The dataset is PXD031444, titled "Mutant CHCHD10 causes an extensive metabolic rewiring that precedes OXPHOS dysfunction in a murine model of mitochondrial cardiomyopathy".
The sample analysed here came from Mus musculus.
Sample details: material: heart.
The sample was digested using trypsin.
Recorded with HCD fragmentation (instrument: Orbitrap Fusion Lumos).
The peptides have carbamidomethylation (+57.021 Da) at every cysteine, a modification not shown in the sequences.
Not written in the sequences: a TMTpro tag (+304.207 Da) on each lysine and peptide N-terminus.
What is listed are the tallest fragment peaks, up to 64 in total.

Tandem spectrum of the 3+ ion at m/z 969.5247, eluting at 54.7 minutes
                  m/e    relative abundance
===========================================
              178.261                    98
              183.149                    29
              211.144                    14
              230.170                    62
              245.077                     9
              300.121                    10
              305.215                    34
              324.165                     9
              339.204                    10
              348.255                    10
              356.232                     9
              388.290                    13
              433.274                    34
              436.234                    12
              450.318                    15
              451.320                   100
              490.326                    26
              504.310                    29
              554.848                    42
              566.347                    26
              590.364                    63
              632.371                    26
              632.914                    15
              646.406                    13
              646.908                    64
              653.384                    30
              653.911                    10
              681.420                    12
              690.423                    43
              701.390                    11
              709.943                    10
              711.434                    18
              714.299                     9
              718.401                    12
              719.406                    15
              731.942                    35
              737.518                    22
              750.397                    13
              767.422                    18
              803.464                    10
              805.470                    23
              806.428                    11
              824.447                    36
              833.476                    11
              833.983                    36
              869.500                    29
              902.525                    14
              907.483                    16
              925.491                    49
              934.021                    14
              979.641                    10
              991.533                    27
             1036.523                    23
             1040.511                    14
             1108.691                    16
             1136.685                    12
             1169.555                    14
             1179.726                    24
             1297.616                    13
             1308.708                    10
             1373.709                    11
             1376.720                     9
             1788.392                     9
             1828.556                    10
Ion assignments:
m/z 451.320: y1 +K
m/z 566.347: y2 +D
m/z 653.384: y3 +S
m/z 767.422: y4 +N
m/z 824.447: y5 +G
m/z 925.491: y6 +T
m/z 1040.511: y7 +D
m/z 1169.555: y8 +E
m/z 1297.616: y10 +GA
m/z 737.518: b1 +K
m/z 979.641: b3 +LE
m/z 490.326: b3^2+
m/z 1108.691: b4 +E
m/z 554.848: b4^2+
m/z 1179.726: b5 +A
m/z 590.364: b5^2+
m/z 646.908: b6^2+ +L
m/z 690.423: b7^2+ +S
m/z 805.470: b9^2+ +TE
m/z 833.983: b10^2+ +G
m/z 869.500: b11^2+ +A
m/z 934.021: b12^2+ +E
m/z 991.533: b13^2+ +D
m/z 750.397: y4-NH3
m/z 806.428: y5-H2O
m/z 907.483: y6-H2O
m/z 681.420: b7-H2O^2+
m/z 731.942: b8-H2O^2+
m/z 245.077: int. ED
m/z 305.215: intact tag
Top candidate: KLEEALSTEGAEDTGNSDK
Confidence: 0.99
Molecular formula: C104[13C]21H207N25[15N]6O46
Bonds covered: 16 of 18
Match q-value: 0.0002
Protein match: Protein phosphatase 1G (Ppm1g, Q61074)
Residues the ladder does not order: L2-E3, T8-E9